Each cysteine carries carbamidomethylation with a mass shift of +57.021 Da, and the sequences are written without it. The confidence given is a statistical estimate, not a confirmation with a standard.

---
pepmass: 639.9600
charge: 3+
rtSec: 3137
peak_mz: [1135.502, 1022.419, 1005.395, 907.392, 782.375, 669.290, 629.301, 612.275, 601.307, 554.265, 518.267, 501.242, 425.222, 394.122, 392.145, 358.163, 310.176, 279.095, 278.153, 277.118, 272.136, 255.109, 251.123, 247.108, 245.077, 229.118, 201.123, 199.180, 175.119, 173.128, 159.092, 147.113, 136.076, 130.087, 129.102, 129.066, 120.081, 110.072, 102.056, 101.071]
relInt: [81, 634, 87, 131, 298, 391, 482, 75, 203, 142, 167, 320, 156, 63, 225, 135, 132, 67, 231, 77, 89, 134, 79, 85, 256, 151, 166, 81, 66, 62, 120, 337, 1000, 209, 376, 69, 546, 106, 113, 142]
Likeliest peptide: DRTQQYDDLIDEFMK selected as M+1 [90%]
Modified residues: none
Formula: C82H125N21O30S
Calculated monoisotopic mass: 1915.8622 Da
Protein match: NAD-dependent malic enzyme, mitochondrial (ME2, P23368)
Order taken from the database: D1-R2, T3-Q4, Y6-D7
Fragment ions:
| m/z | ion |
|---|---|
| 101.071 | Q immonium |
| 102.056 | E immonium |
| 120.081 | F immonium |
| 129.102 | y1-H2O |
| 130.087 | y1-NH3 |
| 136.076 | Y immonium |
| 147.113 | y1 |
| 201.123 | int(DL-CO) |
| 229.118 | int(DL) |
| 245.077 | int(DE) |
| 251.123 | b4++ |
| 255.109 | b2-NH3 |
| 272.136 | b2 |
| 277.118 | int(EF) |
| 278.153 | y2 |
| 279.095 | int(YD) |
| 358.163 | int(IDE) |
| 392.145 | int(DEF) |
| 394.122 | int(YDD) |
| 425.222 | y3 |
| 501.242 | b4 |
| 554.265 | y4 |
| 601.307 | a5 |
| 612.275 | b5-NH3 |
| 629.301 | b5 |
| 669.290 | y5 |
| 782.375 | y6 |
| 907.392 | b7 |
| 1005.395 | b8-NH3 |
| 1022.419 | b8 |
| 1135.502 | b9 |

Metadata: Source species: Homo sapiens. Experimental condition: material: ejaculated spermatozoa. The peptides result from digestion with trypsin. The peptide ions were fragmented by HCD.